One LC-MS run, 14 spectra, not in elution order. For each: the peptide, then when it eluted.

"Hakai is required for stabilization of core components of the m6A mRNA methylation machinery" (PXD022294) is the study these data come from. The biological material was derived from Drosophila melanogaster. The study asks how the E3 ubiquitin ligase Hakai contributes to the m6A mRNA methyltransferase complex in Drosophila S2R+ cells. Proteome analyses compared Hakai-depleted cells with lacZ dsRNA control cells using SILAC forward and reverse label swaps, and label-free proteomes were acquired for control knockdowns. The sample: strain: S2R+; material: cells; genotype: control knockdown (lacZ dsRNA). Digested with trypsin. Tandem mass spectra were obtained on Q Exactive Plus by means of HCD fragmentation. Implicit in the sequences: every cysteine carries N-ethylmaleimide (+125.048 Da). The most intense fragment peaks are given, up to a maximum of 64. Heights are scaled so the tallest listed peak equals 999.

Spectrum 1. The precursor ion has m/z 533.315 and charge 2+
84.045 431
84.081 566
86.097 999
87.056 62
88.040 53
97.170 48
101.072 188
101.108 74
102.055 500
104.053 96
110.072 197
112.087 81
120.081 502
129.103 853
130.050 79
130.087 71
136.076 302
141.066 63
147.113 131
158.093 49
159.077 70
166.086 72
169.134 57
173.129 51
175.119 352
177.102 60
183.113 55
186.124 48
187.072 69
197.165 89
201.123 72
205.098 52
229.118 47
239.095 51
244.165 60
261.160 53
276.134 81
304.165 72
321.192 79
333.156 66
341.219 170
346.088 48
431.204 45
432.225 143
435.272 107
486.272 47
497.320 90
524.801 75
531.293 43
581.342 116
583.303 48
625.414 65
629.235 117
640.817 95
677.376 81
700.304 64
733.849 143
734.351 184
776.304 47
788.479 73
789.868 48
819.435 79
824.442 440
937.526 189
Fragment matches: y1 at 175.119 | y3 at 435.272 | y5 at 677.376 | y6 at 824.442 | y7 at 937.526 | y1-NH3 at 158.093 | b4-NH3 at 486.272 | a1 at 101.108 | prec-NH3^2+ at 524.801 | Imm-Q-NH3 at 84.045 | Imm-K-NH3 at 84.081 | Imm-L/I at 86.097 | Imm-N at 87.056 | Imm-Q at 101.072 | Imm-R-NH3 at 112.087 | Imm-F at 120.081
Top hit: KIFNQLFR
Estimated confidence: near certain, 99%
Apparently also in the isolation window: VGFQVEGEDDDFYKRPPK (4+), giving y1 at 147.113 | y2 at 244.165 | b3 at 304.165 | y3 at 341.219 | b4 at 432.225 | y4 at 497.320 | b5 at 531.293 | y5 at 625.414 | y6 at 788.479
Retention time: 111.7 min

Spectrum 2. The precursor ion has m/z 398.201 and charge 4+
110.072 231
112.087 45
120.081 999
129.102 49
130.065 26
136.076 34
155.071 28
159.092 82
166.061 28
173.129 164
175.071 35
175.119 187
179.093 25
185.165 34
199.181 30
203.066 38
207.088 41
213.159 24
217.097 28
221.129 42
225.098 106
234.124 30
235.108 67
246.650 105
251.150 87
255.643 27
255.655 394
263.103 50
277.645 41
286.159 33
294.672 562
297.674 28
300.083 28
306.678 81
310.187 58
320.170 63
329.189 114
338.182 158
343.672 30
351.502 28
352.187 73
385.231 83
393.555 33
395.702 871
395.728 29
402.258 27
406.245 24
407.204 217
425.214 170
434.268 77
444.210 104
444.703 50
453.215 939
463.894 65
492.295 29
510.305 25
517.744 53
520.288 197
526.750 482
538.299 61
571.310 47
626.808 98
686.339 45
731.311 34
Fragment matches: y1 at 175.119 | y3 at 402.258 | y4^2+ at 294.672 | y5^2+ at 352.187 | y6^2+ at 395.702 | y7^2+ at 453.215 | y8^2+ at 526.750 | y8^3+ at 351.502 | y10^2+ at 626.808 | y11^3+ at 463.894 | b3 at 338.182 | b4 at 425.214 | b5 at 538.299 | y3-NH3 at 385.231 | y4-NH3 at 571.310 | y4-NH3^2+ at 286.159 | y5-NH3 at 686.339 | y5-NH3^2+ at 343.672 | y7-NH3^2+ at 444.703 | y8-H2O^2+ at 517.744 | b3-H2O at 320.170 | b4-H2O at 407.204 | b5-H2O at 520.288 | a2 at 173.129 | a3 at 310.187 | a5 at 510.305 | int DS-CO at 175.071 | int DS at 203.066 | int HS-H2O at 207.088 | int HS at 225.098 | int FD-CO at 235.108 | int LH at 251.150 | int FD at 263.103 | Imm-H at 110.072 | Imm-R-NH3 at 112.087 | Imm-F at 120.081 | Imm-W at 159.092
Top hit: SLHSIFDSDWARR
Estimated confidence: near certain, 99%
Retention time: 126.9 min

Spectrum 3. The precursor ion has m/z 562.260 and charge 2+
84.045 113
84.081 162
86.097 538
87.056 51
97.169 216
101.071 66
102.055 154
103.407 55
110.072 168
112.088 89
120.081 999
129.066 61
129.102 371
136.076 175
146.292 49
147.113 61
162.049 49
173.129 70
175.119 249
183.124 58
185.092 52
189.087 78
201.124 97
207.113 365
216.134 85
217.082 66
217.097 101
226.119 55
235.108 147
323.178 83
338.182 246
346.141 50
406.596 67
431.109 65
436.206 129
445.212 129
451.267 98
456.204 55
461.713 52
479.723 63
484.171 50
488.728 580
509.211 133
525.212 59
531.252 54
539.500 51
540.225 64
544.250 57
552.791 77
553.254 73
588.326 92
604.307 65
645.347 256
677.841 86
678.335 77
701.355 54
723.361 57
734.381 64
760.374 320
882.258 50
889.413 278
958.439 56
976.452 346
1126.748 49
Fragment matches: y1 at 175.119 | y2 at 338.182 | y3 at 451.267 | y4 at 588.326 | y5 at 645.347 | y5^2+ at 323.178 | y6 at 760.374 | y7 at 889.413 | y7^2+ at 445.212 | y8 at 976.452 | y8^2+ at 488.728 | b2 at 235.108 | y7-H2O^2+ at 436.206 | y8-H2O at 958.439 | y8-H2O^2+ at 479.723 | b2-H2O at 217.097 | b3-H2O at 346.141 | a2 at 207.113 | prec-H2O^2+ at 553.254 | int SE-CO at 189.087 | int SE at 217.082 | Imm-E-H2O at 84.045 | Imm-L/I at 86.097 | Imm-E at 102.055 | Imm-H at 110.072 | Imm-R-NH3 at 112.088 | Imm-F at 120.081 | Imm-Y at 136.076
Top hit: FSEDGHLYR
Estimated confidence: near certain, 99%
Retention time: 61.6 min

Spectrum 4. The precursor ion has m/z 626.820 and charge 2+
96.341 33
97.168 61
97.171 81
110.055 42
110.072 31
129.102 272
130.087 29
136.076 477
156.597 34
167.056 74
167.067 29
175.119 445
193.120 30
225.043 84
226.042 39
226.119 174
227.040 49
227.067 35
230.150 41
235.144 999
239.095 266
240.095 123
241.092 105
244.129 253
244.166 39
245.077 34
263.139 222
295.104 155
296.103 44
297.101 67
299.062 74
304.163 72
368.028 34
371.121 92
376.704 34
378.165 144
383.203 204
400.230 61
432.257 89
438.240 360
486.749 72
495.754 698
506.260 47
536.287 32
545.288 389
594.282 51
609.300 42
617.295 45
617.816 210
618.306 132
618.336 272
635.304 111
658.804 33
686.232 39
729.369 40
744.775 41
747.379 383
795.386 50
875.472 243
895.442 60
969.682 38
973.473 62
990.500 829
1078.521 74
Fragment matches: y1 at 175.119 | y2 at 304.163 | y3 at 432.257 | y4 at 618.336 | y5 at 747.379 | y6 at 875.472 | y6^2+ at 438.240 | y7 at 990.500 | y7^2+ at 495.754 | y8^2+ at 545.288 | b2 at 263.139 | b3 at 378.165 | b4 at 506.260 | b5 at 635.304 | b8 at 1078.521 | y5-H2O at 729.369 | y7-NH3 at 973.473 | y7-H2O^2+ at 486.749 | y8-H2O^2+ at 536.287 | b5-H2O at 617.295 | a2 at 235.144 | prec-H2O^2+ at 617.816 | prec-NH3^2+ at 618.306 | int DK at 244.129 | Imm-Y at 136.076
Top hit: YVDKEWKER
Estimated confidence: near certain, 99%
Retention time: 36.7 min

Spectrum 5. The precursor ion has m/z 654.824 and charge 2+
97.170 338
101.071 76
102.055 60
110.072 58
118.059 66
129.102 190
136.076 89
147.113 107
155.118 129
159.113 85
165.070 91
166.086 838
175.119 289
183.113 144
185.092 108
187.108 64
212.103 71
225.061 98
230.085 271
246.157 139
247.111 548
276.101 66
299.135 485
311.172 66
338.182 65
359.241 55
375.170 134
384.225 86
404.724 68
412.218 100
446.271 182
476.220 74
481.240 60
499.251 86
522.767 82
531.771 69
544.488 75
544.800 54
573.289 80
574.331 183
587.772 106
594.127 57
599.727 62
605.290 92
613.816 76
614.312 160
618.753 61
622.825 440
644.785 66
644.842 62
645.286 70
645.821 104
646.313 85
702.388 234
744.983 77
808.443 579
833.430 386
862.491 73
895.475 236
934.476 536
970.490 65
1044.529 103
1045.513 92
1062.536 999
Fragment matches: y1 at 175.119 | y2 at 246.157 | y3 at 359.241 | y4 at 446.271 | y5 at 574.331 | y6 at 702.388 | y7 at 833.430 | y8 at 934.476 | y9 at 1062.536 | y9^2+ at 531.771 | y10^2+ at 605.290 | b2 at 247.111 | b3 at 375.170 | b4 at 476.220 | y9-H2O at 1044.529 | y9-NH3 at 1045.513 | y9-H2O^2+ at 522.767 | y10-CH4SO^2+ at 573.289 | b2-CH4SO at 183.113 | b3-CH4SO at 311.172 | b4-CH4SO at 412.218 | prec-CH4SO^2+ at 622.825 | prec-H2O^2+ at 645.821 | prec-NH3^2+ at 646.313 | int M(+15.99)Q at 276.101 | Imm-Q at 101.071
Top hit: VM(+15.99)QTMQQSLAR
Estimated confidence: near certain, 99%
Retention time: 58.9 min

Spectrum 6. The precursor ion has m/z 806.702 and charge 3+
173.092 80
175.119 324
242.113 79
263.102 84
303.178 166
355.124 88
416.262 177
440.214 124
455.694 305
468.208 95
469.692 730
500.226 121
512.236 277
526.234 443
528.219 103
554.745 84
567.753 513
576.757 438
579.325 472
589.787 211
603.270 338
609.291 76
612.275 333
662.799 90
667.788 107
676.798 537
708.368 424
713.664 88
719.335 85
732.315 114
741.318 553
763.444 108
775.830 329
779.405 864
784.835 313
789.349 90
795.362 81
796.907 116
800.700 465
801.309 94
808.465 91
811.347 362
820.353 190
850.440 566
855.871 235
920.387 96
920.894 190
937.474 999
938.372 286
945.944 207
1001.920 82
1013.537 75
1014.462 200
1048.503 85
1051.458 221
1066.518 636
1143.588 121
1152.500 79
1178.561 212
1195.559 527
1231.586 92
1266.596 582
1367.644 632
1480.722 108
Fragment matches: y1 at 175.119 | y2 at 303.178 | y3 at 416.262 | y4 at 579.325 | y5 at 708.368 | y6 at 779.405 | y7 at 850.440 | y8 at 937.474 | y9 at 1066.518 | y10 at 1195.559 | y11 at 1266.596 | y12 at 1367.644 | y13 at 1480.722 | y17^2+ at 945.944 | y19^3+ at 719.335 | b2 at 263.102 | b4 at 528.219 | b7 at 801.309 | b8 at 938.372 | b8^2+ at 469.692 | b9 at 1051.458 | b9^2+ at 526.234 | b10 at 1152.500 | b10^2+ at 576.757 | b11^2+ at 612.275 | b12^2+ at 676.798 | b13^2+ at 741.318 | b14^2+ at 784.835 | b15^2+ at 820.353 | b16^2+ at 855.871 | b17^2+ at 920.387 | b18^2+ at 1001.920 | y9-H2O at 1048.503 | b10-H2O^2+ at 567.753 | b11-H2O^2+ at 603.270 | b12-H2O^2+ at 667.788 | b13-H2O^2+ at 732.315 | b14-H2O^2+ at 775.830 | b15-H2O^2+ at 811.347 | a4 at 500.226 | prec-H2O^3+ at 800.700 | int TA at 173.092 | b17^2+ 13C at 920.894
Top hit: FDQHSGEHLTAEESAAEYLQR
Estimated confidence: near certain, 99%
Retention time: 115.0 min

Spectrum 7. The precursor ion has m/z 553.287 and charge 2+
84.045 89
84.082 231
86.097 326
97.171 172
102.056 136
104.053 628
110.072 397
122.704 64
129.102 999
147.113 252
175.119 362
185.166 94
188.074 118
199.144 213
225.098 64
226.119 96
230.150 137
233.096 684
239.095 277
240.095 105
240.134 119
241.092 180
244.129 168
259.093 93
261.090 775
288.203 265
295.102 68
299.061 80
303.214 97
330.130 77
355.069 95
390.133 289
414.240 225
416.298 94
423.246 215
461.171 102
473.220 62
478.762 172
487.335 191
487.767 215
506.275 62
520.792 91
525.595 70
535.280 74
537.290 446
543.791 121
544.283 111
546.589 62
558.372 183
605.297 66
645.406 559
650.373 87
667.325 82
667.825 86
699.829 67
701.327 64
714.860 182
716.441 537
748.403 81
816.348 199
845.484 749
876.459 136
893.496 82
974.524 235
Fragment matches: y1 at 175.119 | y2 at 303.214 | y3 at 416.298 | y4 at 487.335 | y5 at 558.372 | y6 at 645.406 | y7 at 716.441 | y8 at 845.484 | y8^2+ at 423.246 | y9 at 974.524 | y9^2+ at 487.767 | b2 at 261.090 | b3 at 390.133 | b4 at 461.171 | y8-H2O^2+ at 414.240 | y9-H2O^2+ at 478.762 | a2 at 233.096 | prec-H2O^2+ at 544.283 | int EE at 259.093 | int EEA at 330.130 | Imm-E-H2O at 84.045 | Imm-K-NH3 at 84.082 | Imm-L/I at 86.097 | Imm-E at 102.056 | Imm-M at 104.053
Top hit: MEEASAAIKR
Estimated confidence: near certain, 99%
Retention time: 38.7 min

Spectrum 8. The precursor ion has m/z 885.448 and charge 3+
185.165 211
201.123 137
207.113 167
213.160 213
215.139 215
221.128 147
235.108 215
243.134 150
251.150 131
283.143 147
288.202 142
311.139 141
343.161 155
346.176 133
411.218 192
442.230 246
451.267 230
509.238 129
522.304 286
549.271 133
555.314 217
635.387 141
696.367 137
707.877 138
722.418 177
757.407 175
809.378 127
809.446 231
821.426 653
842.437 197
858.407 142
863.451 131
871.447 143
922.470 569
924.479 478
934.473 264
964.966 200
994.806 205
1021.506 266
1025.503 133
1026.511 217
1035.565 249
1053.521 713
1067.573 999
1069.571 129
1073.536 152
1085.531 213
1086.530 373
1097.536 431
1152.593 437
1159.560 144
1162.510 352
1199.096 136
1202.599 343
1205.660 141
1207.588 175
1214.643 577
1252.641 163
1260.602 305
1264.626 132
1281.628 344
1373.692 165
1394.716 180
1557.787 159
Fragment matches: y2 at 288.202 | y3 at 451.267 | y4 at 522.304 | y5 at 635.387 | y6 at 722.418 | y7 at 809.446 | y8 at 924.479 | y9 at 1053.521 | y10 at 1152.593 | y11 at 1281.628 | y12 at 1394.716 | y13 at 1557.787 | y20^2+ at 1202.599 | b2 at 251.150 | b8 at 934.473 | b9 at 1097.536 | b9^2+ at 549.271 | b10 at 1260.602 | b11 at 1373.692 | int IDN at 343.161 | int VIDN at 442.230
Top hit: LHVIDNNQYYLEVEDSSIAYLR
Estimated confidence: very likely, 90%
Retention time: 192.2 min

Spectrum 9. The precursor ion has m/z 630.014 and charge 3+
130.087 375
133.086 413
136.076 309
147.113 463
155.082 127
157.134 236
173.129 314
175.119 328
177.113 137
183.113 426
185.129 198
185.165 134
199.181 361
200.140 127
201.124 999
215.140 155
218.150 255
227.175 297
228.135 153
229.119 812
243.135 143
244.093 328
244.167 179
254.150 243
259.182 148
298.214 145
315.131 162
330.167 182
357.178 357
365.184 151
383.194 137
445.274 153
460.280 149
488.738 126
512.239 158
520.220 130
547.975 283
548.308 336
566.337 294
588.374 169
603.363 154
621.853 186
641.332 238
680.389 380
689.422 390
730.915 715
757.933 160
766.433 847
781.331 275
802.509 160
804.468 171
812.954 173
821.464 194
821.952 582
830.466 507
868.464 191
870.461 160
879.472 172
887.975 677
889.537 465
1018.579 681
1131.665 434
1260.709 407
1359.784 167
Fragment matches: y1 at 147.113 | y2 at 218.150 | y4 at 460.280 | y5 at 588.374 | y6 at 689.422 | y7 at 802.509 | y8 at 889.537 | y8^2+ at 445.274 | y9 at 1018.579 | y10 at 1131.665 | y10^2+ at 566.337 | y11 at 1260.709 | y12 at 1359.784 | y12^2+ at 680.389 | y13^2+ at 730.915 | y14^2+ at 766.433 | y15^2+ at 830.466 | y16^2+ at 887.975 | b2 at 229.119 | b3 at 357.178 | b8 at 870.461 | y1-NH3 at 130.087 | y2-H2O at 200.140 | y11-H2O^2+ at 621.853 | y15-H2O^2+ at 821.464 | y15-NH3^2+ at 821.952 | y16-NH3^2+ at 879.472 | b5-NH3 at 512.239 | a2 at 201.124 | int LA-CO at 157.134 | int LA at 185.129 | int LT at 215.140 | int EI at 243.135 | int DQ at 244.093 | int DQA at 315.131 | int TVE at 330.167
Top hit: LDQATVEIESLTKELAK
Estimated confidence: near certain, 99%
Apparently also in the isolation window: SRM(+15.99)EFNLENLSM(+15.99)FIK (3+), giving b4 at 520.220 | y5 at 641.332 | b6 at 781.331 | y7 at 868.464
Retention time: 191.7 min

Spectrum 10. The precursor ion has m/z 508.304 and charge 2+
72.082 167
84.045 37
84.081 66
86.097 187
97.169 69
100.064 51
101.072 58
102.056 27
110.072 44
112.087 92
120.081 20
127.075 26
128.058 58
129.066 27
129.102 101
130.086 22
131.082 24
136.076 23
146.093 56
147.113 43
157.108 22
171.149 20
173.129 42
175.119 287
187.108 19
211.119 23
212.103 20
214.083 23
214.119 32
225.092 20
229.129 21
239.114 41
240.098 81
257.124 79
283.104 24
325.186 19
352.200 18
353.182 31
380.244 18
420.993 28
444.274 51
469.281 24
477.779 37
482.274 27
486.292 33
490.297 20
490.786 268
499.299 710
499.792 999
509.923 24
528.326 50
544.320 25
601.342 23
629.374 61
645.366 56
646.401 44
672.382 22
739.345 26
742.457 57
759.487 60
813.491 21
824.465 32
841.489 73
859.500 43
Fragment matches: y1 at 175.119 | y5 at 646.401 | y6 at 759.487 | y6^2+ at 380.244 | y7^2+ at 444.274 | b2 at 257.124 | b7 at 841.489 | y1-H2O at 157.108 | y4-NH3 at 528.326 | y5-NH3 at 629.374 | y6-NH3 at 742.457 | b2-H2O at 239.114 | b2-NH3 at 240.098 | b3-H2O at 352.200 | b3-NH3 at 353.182 | b7-NH3 at 824.465 | a1 at 101.072 | a2 at 229.129 | a7 at 813.491 | prec-H2O^2+ at 499.299 | prec-NH3^2+ at 499.792 | Imm-Q-NH3 at 84.045 | Imm-L/I at 86.097 | Imm-R-NH3 at 112.087
Top hit: QQLTTLRR
Estimated confidence: very likely, 95%
Retention time: 40.4 min

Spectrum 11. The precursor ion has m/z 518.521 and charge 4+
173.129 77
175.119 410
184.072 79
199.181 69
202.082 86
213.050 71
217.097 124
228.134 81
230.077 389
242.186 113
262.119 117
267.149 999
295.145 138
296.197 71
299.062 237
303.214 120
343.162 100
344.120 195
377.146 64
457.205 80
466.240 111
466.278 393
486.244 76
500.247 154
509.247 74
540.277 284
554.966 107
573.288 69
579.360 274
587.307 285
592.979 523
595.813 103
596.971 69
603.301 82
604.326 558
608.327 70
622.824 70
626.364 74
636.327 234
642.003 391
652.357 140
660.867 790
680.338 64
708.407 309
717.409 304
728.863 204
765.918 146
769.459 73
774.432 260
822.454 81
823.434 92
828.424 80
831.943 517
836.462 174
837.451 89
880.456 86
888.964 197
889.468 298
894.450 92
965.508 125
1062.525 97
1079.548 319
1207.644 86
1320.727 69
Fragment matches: y1 at 175.119 | y2 at 303.214 | y3 at 466.278 | y4 at 579.360 | y5 at 708.407 | y6 at 836.462 | y7 at 965.508 | y8 at 1079.548 | y8^2+ at 540.277 | y9 at 1207.644 | y9^2+ at 604.326 | y10 at 1320.727 | y10^2+ at 660.867 | y11^2+ at 717.409 | y12^2+ at 774.432 | y13^2+ at 831.943 | y13^3+ at 554.966 | y14^2+ at 888.964 | y14^3+ at 592.979 | y15^3+ at 642.003 | b2 at 295.145 | y8-NH3 at 1062.525 | y9-NH3^2+ at 595.813 | y10-NH3^2+ at 652.357 | y12-NH3^2+ at 765.918 | y13-NH3^2+ at 823.434 | y14-NH3^2+ at 880.456 | a2 at 267.149 | int ND-CO at 202.082 | int NI at 228.134 | int ND at 230.077 | int LK at 242.186 | int FN at 262.119 | int DNI at 343.162 | int NDN at 344.120 | int FND at 377.146 | int NDNI at 457.205 | int KNEQ at 500.247 | y14^2+ 13C at 889.468
Top hit: FFNDNILKNEQELYKR
Estimated confidence: near certain, 99%
Retention time: 137.7 min

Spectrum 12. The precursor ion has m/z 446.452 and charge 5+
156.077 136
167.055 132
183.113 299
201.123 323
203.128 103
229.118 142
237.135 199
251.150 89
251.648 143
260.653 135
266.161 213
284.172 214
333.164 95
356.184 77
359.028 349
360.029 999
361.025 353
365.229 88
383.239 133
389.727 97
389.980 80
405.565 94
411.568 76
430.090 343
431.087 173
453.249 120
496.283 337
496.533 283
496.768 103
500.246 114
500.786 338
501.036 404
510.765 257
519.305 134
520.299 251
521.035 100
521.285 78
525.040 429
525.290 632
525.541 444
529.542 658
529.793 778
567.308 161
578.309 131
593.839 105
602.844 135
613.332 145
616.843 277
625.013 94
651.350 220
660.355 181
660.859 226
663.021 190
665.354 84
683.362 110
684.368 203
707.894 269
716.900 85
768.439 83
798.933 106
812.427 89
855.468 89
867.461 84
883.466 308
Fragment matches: y2 at 284.172 | y3 at 383.239 | y4 at 520.299 | y4^2+ at 260.653 | y5 at 683.362 | y10^2+ at 616.843 | y10^3+ at 411.568 | b2 at 229.118 | b5 at 613.332 | b10^2+ at 567.308 | b13^2+ at 716.900 | y2-H2O at 266.161 | y3-H2O at 365.229 | b13-H2O^2+ at 707.894 | a2 at 201.123
Top hit: LDLRDLAQAHLVSLYHVHK
Estimated confidence: near certain, 98%
Retention time: 167.6 min

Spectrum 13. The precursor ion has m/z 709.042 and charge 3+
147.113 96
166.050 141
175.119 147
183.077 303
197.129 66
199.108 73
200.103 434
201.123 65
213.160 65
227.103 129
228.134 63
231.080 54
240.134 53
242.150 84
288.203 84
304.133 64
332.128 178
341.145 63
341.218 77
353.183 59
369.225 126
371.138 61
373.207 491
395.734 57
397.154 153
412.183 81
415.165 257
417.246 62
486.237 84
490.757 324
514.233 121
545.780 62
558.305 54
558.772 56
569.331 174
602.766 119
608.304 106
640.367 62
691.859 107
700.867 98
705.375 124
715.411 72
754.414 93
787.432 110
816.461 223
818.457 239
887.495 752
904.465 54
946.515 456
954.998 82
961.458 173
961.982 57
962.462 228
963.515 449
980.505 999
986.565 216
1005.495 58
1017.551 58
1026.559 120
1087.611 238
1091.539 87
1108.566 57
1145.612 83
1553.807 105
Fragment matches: y1 at 147.113 | y3 at 373.207 | y5 at 569.331 | y6 at 640.367 | y7 at 754.414 | y9 at 980.505 | y9^2+ at 490.757 | y10 at 1108.566 | y14 at 1553.807 | y17^2+ at 963.515 | b2 at 200.103 | b8 at 904.465 | b9 at 1017.551 | b10 at 1145.612 | y10-NH3 at 1091.539 | y10-H2O^2+ at 545.780 | y17-NH3^2+ at 954.998 | b2-NH3 at 183.077 | int PEN at 341.145 | int PENA at 412.183 | int PFKGQ at 558.305 | int PENAPV at 608.304 | int PFKGQF at 705.375
Top hit: AQPFKGQFLQPENAPVPEK
Estimated confidence: near certain, 99%
Retention time: 123.0 min

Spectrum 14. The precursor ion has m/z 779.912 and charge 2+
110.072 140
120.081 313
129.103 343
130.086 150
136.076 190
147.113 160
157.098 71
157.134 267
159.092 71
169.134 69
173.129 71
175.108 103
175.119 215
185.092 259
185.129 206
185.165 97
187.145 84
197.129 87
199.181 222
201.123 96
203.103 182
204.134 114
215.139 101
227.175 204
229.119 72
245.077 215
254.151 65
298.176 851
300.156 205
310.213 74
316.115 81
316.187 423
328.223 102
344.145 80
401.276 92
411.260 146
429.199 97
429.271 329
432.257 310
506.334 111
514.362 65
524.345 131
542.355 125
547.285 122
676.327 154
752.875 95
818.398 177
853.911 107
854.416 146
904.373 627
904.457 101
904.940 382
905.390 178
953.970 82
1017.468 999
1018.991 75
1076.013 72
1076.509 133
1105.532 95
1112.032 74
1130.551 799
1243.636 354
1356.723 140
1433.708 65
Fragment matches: y1 at 175.119 | y4 at 432.257 | y5 at 547.285 | y6 at 676.327 | y8 at 1017.468 | y9 at 1130.551 | y10 at 1243.636 | y11 at 1356.723 | b2 at 203.103 | b3 at 316.187 | b4 at 429.271 | b5 at 542.355 | b2-H2O at 185.092 | b3-H2O at 298.176 | b4-H2O at 411.260 | b5-H2O at 524.345 | a2 at 175.108 | a4 at 401.276 | a5 at 514.362 | int SL-CO at 173.129 | int TL-CO at 187.145 | int TL-H2O at 197.129 | int LL-CO at 199.181 | int SL at 201.123 | int TL at 215.139 | int LL at 227.175 | int ED at 245.077 | int TLL-H2O at 310.213 | int TLL at 328.223
Top hit: TTLLLLCEDGSLR
Estimated confidence: near certain, 99%
Retention time: 199.0 min